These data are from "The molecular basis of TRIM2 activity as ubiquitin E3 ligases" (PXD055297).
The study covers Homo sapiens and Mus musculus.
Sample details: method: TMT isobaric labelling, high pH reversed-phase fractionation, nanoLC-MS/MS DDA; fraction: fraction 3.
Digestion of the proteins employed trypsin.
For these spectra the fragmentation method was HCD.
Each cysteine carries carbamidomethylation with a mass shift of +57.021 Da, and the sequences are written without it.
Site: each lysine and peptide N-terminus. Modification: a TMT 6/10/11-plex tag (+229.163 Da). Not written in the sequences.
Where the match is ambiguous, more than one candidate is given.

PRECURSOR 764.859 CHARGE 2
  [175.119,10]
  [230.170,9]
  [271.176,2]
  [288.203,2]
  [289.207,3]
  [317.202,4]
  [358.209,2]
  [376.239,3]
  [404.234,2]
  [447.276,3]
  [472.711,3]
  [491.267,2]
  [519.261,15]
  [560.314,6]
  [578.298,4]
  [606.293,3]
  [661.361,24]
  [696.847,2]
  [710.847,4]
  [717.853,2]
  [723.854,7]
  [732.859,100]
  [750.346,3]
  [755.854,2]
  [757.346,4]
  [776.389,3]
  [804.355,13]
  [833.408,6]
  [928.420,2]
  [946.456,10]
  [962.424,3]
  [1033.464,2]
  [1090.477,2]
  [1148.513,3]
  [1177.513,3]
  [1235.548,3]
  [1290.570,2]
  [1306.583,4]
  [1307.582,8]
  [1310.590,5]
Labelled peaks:
175.119 → y1 +R
288.203 → y2 +I
560.314 → y6
661.361 → y7 +T
776.389 → y8 +D
317.202 → b1 +S
404.234 → b2 +S
519.261 → b3 +D
606.293 → b4 +S
271.176 → y2-NH3
358.209 → y3-NH3
946.456 → y10-CH4SO
1148.513 → y12-CH4SO
804.355 → b6-CH4SO
962.424 → b8-CH4SO
1033.464 → b9-CH4SO
1090.477 → b10-CH4SO
1177.513 → b11-CH4SO
289.207 → a1
376.239 → a2
491.267 → a3
578.298 → a4
732.859 → parent-CH4SO++
755.854 → parent-H2O++
230.170 → whole tag
Putative IDs:
#1 SSDSM[Oxidation]DTGAGSIR: near certain, 99%
PTMs: oxidation on M5 | Monoisotopic mass: 1527.7038 Da | From protein: ATPase inhibitor, mitochondrial (Atp5if1, O35143) | Position in protein: 29-41 | Species: Mus musculus | Observed mass: 1527.703 Da | Termini: one end was not made by the enzyme